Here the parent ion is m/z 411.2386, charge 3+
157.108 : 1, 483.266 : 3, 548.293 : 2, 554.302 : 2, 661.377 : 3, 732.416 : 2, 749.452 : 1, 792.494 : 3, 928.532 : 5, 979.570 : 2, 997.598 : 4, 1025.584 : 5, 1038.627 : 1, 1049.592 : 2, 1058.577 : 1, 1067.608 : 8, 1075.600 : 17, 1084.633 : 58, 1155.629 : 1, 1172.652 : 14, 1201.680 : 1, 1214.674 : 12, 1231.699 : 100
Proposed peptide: RPASAALRRSF (confidence 90%)
PTMs: none
Elemental formula: C53H90N20O14
Precursor mass error: -0.5 ppm
Intensity explained: 53%
Stretches of unproven order: P2-A5, L7-F11
Annotated peaks:
  749.452 y6
  1075.600 y10
  483.266 b5
  554.302 b6
  548.293 y4-NH3
  661.377 y5-NH3
  732.416 y6-NH3
  1058.577 y10-NH3
  1049.592 b10-NH3
  1231.699 p

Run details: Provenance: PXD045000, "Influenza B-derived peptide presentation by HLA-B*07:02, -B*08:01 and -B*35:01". The origin of the sample is Homo sapiens. Proteolytic digestion was not part of the sample preparation. For these measurements the instrument was Q Exactive.